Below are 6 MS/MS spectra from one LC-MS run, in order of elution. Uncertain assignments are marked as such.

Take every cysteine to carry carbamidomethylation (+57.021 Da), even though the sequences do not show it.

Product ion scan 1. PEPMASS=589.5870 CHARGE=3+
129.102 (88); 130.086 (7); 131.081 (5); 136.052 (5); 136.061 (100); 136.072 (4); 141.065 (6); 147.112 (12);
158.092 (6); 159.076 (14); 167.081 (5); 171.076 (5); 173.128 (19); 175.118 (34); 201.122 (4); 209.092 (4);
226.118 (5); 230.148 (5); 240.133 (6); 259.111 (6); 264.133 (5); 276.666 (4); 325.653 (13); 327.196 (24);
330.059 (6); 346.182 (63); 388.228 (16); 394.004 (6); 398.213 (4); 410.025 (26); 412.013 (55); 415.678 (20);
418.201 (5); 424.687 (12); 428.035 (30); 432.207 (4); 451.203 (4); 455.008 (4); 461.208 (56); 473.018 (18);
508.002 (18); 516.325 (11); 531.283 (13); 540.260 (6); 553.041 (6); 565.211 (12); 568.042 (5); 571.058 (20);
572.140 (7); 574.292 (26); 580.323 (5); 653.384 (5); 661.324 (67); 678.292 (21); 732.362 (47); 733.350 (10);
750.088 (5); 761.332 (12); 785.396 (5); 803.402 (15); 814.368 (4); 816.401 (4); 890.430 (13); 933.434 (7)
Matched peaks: 175.118 y1, 346.182 y3, 461.208 y4, 574.292 y5, 661.324 y6, 732.362 y7, 803.402 y8, 890.430 y9, 158.092 y1-17, 398.213 b4-98, 565.211 b5-98, 678.292 b6-98
Assignment: S[Phospho]RTAS[Phospho]LTSAASIDGNR
Match confidence: 0.70
Close rivals: SRT[Phospho]AS[Phospho]LTSAASIDGNR (confidence 0.20)

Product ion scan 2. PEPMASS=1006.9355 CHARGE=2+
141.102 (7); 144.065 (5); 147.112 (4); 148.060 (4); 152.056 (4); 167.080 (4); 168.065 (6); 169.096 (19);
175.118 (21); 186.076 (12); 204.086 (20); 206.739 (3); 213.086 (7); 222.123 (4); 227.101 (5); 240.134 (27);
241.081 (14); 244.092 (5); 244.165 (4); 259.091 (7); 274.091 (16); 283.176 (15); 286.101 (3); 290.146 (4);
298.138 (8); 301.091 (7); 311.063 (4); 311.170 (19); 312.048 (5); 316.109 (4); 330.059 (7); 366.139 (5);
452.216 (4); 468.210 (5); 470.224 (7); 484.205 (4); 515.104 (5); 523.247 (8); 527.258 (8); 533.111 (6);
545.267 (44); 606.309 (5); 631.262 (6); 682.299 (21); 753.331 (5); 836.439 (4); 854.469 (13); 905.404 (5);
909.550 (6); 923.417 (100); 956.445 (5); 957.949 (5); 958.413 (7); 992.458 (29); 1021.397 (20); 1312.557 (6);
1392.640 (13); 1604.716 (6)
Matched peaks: 175.118 y1, 290.146 y2, 545.267 y5, 1021.397 y9, 169.096 b2, 240.134 b3, 311.170 b4, 523.247 b6, 992.458 b11, 527.258 y5-18, 923.417 y9-98, 1392.640 y14-98, 1604.716 y16-98, 222.123 b3-18, 141.102 a2, 283.176 a4, 957.949 parent-98(2+), 213.086 PD internal, 468.210 PDPAS internal, 470.224 PASVD internal
Assignment: APAAPDPASVDPPS[Phospho]DPSADR
Match confidence: 0.90

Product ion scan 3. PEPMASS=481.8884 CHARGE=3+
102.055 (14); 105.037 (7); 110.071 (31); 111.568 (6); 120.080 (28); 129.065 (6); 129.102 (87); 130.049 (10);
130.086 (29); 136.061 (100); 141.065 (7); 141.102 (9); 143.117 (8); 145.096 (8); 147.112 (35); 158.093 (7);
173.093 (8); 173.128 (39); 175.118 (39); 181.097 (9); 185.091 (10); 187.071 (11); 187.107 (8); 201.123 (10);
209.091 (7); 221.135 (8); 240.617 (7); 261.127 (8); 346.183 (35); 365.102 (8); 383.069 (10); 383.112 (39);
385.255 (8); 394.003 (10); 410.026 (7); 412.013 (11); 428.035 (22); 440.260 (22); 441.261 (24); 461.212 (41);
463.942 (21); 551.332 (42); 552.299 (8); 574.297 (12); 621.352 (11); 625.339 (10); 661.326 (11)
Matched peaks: 175.118 y1, 346.183 y3, 461.212 y4, 574.297 y5, 661.326 y6, 173.093 b2, 158.093 y1-17, 145.096 a2
Assignment: TAS[Phospho]LTSAASIDGNR
Match confidence: 0.35
Close rivals: TASLTS[Phospho]AASIDGNR (confidence 0.30); TASLT[Phospho]SAASIDGNR (confidence 0.20)

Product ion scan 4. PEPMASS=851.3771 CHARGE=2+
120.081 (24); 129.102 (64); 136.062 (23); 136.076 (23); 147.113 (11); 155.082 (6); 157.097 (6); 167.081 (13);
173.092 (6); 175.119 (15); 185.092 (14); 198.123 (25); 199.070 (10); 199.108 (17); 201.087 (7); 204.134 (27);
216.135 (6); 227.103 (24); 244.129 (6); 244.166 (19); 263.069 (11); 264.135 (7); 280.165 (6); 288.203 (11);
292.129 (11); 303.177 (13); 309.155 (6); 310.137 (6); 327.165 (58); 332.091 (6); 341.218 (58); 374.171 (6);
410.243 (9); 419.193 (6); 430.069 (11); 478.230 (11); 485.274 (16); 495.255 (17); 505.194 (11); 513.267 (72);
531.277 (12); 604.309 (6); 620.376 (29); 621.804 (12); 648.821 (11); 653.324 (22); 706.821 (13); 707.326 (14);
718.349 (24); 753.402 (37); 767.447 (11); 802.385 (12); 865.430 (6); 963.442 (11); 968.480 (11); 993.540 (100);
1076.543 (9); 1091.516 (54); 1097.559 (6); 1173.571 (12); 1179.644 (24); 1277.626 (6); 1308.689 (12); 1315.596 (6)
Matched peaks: 147.113 y1, 244.166 y2, 341.218 y3, 718.349 y6, 865.430 y7, 1091.516 y9, 1277.626 y11, 129.102 y1-18, 410.243 y4-98, 620.376 y6-98, 767.447 y7-98, 993.540 y9-98, 1173.571 y10-17, 1179.644 y11-98, 1308.689 y12-98, 198.123 b2-98, 327.165 b3-98, 513.267 b5-98, 802.385 parent-98(2+), 199.108 PE-28 internal, 227.103 PE internal, 374.171 PEF internal, 120.081 F immonium
Assignment: S[Phospho]KESVPEFPLS[Phospho]PPK
Match confidence: 0.99

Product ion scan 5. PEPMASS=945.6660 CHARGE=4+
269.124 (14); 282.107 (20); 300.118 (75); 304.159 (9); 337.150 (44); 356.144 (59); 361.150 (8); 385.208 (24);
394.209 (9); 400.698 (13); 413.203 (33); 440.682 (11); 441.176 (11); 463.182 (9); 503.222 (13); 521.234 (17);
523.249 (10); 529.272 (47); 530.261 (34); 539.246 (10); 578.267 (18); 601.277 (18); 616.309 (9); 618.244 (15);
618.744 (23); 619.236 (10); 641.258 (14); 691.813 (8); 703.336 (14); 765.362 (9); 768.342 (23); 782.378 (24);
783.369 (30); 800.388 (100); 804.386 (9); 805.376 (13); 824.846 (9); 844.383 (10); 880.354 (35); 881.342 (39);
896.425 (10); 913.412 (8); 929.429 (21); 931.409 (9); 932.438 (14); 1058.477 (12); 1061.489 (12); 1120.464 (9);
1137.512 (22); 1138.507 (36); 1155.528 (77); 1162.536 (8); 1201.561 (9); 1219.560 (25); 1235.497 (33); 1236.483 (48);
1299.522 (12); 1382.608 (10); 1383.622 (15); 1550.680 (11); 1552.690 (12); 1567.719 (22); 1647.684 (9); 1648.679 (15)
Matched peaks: 304.159 y2, 529.272 y4, 616.309 y5, 703.336 y6, 800.388 y7, 400.698 y7(2+), 929.429 y8, 1058.477 y9, 1155.528 y10, 578.267 y10(2+), 1383.622 y12, 1567.719 y14, 913.412 y33(4+), 539.246 b5, 804.386 b8, 932.438 b9, 1061.489 b10, 1162.536 b11, 1219.560 b12, 1382.608 b13, 782.378 y7-18, 783.369 y7-17, 1137.512 y10-18, 1138.507 y10-17, 1550.680 y14-17, 337.150 b3-18, 521.234 b5-18, 1201.561 b12-18, 1552.690 b15-18, 282.107 PSD-18 internal, 300.118 PSD internal, 356.144 PEE internal, 394.209 PPAQ internal, 413.203 PSDL internal, 463.182 YPSD internal, 523.249 PPAQE internal
Assignment: EPQPSPPAQETGYSTLAQS[Phospho]YPSDLPEEPSSPQER
Match confidence: 0.55
Close rivals: EPQPSPPAQETGYS[Phospho]TLAQSYPSDLPEEPSSPQER (confidence 0.15); EPQPSPPAQETGYST[Phospho]LAQSYPSDLPEEPSSPQER (confidence 0.15)

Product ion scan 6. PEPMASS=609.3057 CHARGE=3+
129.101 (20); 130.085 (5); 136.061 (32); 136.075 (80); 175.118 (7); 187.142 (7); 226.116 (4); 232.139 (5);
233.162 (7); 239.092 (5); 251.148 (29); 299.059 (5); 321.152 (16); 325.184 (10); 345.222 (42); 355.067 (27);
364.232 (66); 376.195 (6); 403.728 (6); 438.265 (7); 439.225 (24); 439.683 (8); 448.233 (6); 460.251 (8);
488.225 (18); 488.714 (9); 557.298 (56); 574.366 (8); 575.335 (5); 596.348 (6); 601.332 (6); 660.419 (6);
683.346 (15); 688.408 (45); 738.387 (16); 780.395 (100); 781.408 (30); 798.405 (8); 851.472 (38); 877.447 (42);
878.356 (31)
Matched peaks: 175.118 y1, 232.139 y2, 345.222 y3, 460.251 y4, 557.298 y5, 488.225 y13(3+), 251.148 b2, 364.232 b3, 574.366 b5, 688.408 b6, 851.472 b7, 683.346 y7-98, 780.395 y8-98, 877.447 y9-98, 439.225 y9-98(2+), 660.419 a6, 325.184 PLN internal, 438.265 LPLN internal, 136.075 Y immonium
Assignment: IHLPLNYPPGS[Phospho]PDLGR
Match confidence: 0.99

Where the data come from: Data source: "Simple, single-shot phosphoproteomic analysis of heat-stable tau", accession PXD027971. The study's record names Macaca mulatta and Rattus norvegicus. Recorded for this sample: material: dorsolateral prefrontal cortex; time: 15.5 years of age; age group: young; extract: heat-stable fraction, TiO2 phosphopeptide enrichment. Digestion of the proteins employed trypsin. Acquisition was done on Q Exactive.